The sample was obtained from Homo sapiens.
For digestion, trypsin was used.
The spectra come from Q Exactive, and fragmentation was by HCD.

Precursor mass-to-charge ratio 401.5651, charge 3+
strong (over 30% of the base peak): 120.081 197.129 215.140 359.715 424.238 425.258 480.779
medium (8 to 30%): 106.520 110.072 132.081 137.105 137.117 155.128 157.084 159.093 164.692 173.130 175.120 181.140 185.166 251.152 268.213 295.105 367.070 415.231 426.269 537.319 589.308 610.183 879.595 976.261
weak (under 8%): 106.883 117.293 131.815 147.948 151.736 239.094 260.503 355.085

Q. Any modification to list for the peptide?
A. Yes, record a heavy SILAC label on R6 and a heavy SILAC label on R9.

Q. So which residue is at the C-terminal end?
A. Arginine, R.

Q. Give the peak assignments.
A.
- y1, 181.140
- y3, 425.258
- y5²⁺, 359.715
- y6²⁺, 424.238
- y7²⁺, 480.779
- y8²⁺, 537.319
- y6-H2O²⁺, 415.231
- a2, 215.140
- immonium F, 120.081

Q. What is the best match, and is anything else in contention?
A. ELLEMR[Label:13C(6)]PFR[Label:13C(6)]
Estimated probability: 99%

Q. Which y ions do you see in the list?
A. y1, y3, y5, y6, y7 and y8.

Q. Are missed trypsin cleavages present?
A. No.

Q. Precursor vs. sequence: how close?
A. The calculated m/z equals 401.5633; accordingly, the error equals +4.5 ppm.

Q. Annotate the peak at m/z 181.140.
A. At m/z 181.140: y1, corresponding to the last residue (R), charge 1+.